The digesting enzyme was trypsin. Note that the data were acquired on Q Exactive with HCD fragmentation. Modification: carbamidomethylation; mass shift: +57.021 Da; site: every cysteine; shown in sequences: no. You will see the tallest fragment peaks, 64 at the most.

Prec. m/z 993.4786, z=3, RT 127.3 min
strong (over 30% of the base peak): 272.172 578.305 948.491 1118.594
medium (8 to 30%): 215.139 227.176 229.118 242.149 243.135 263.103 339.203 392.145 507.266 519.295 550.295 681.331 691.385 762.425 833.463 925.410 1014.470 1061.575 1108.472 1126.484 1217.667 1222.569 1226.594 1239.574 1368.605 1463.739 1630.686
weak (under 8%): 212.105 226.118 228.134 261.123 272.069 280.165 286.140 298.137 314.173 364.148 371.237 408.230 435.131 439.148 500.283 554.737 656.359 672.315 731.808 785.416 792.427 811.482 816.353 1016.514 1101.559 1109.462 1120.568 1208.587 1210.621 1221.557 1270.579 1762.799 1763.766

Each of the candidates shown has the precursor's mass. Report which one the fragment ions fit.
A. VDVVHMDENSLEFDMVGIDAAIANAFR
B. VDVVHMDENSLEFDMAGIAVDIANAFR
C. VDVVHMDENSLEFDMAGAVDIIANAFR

VDVVHMDENSLEFDMVGIDAAIANAFR, choice A. Matched ions (b and y): 18 for A, 13 for B and 13 for C.

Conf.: 0.99
Fragment matches: 1118.594 [y11], 948.491 [y9], 578.305 [y5], 833.463 [y8], 762.425 [y7], 392.145 [internal-EFD], 1368.605 [b12], 1126.484 [b10], 691.385 [y6], 1217.667 [y12], 229.118 [internal-ID], 1630.686 [b14], 550.295 [b5], 507.266 [y4], 1239.574 [b11], 215.139 [internal-LE-CO], 1061.575 [y10], 263.103 [internal-FD], 243.135 [internal-LE], 925.410 [b8], 1222.569 [b11-H2O 13C], 681.331 [b6], 1463.739 [y14], 1108.472 [b10-H2O], 1221.557 [b11-H2O], 1101.559 [y11-NH3], 1109.462 [b10-NH3], 554.737 [b10-H2O++], 286.140 [internal-GID], 314.173 [b3]